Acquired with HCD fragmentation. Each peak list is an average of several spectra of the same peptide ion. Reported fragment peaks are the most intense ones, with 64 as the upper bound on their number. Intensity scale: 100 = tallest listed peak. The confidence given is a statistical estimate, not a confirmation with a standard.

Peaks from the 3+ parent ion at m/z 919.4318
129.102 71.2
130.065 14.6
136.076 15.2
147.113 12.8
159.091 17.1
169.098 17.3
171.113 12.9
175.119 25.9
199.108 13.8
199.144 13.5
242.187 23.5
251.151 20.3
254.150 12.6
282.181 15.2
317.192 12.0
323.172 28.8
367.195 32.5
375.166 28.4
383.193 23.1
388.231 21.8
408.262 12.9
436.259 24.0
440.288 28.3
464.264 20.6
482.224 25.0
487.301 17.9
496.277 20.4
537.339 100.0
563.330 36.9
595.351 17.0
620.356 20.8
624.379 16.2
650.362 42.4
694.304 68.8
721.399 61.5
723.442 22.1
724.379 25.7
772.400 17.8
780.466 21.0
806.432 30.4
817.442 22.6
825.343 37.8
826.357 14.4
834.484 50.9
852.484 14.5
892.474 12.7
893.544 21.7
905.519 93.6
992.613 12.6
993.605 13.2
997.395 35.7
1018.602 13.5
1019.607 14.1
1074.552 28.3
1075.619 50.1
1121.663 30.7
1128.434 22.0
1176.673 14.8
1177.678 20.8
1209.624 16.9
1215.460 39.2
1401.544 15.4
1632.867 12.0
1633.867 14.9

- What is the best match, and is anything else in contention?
  HLNVVGWNPGPALSVSMGDMPDDGYK
Reliability: 99%

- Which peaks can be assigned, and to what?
  - 129.102: y1-H2O
- 694.304: y6
- 1215.460: y11
- 825.343: y7
- 563.330: b5
- 997.395: y9
- 367.195: y3
- 806.432: b7
- 323.172: int(PGPA)
- 375.166: int(VSMG)
- 1074.552: b10
- 482.224: y4
- 436.259: int(PGPAL)
- 1128.434: y10
- 620.356: b6
- 464.264: b4
- 251.151: b2
- 159.091: immonium W
- 282.181: int(PAL)
- 136.076: immonium Y
- 826.357: y7 13C
- 147.113: y1

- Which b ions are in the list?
  b2, b4, b5, b6, b7 and b10.

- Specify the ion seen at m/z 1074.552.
  m/z 1074.552 is identified as b10, representing the first 10 residues (HLNVVGWNPG), charge 1+.

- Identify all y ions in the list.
  y1, y3, y4, y6, y7, y9, y10 and y11.